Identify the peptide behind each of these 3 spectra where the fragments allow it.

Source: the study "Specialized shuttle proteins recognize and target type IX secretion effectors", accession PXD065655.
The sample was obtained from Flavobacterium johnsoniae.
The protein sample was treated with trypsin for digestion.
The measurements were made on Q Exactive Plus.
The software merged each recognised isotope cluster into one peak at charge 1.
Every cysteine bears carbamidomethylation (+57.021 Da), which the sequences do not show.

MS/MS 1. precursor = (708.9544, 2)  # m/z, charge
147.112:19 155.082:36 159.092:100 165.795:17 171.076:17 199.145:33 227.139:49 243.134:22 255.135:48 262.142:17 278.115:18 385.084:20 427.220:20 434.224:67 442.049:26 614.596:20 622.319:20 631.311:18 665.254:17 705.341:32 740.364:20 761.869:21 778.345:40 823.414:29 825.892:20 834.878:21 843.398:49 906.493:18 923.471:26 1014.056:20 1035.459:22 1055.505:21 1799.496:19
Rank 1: not identified

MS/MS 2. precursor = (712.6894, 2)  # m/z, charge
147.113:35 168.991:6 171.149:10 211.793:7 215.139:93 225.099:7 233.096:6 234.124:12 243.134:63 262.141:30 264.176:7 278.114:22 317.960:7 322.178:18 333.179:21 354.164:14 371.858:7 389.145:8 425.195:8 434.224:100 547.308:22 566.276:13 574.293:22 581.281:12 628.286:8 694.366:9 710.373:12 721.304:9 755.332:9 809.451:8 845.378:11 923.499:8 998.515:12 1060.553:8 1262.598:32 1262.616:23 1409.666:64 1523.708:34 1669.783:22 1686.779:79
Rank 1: unidentified

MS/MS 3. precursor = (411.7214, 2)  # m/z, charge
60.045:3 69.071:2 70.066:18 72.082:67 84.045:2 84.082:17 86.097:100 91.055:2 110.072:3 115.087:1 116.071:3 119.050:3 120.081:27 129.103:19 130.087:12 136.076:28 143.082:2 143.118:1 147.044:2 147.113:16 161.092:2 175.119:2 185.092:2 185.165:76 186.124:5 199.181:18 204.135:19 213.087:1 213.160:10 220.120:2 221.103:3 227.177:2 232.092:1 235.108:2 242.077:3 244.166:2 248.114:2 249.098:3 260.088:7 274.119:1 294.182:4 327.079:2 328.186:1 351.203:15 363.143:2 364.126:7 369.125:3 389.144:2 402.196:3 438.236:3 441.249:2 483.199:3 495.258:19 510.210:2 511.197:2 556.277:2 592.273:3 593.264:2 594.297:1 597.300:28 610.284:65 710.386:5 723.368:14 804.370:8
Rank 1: unknown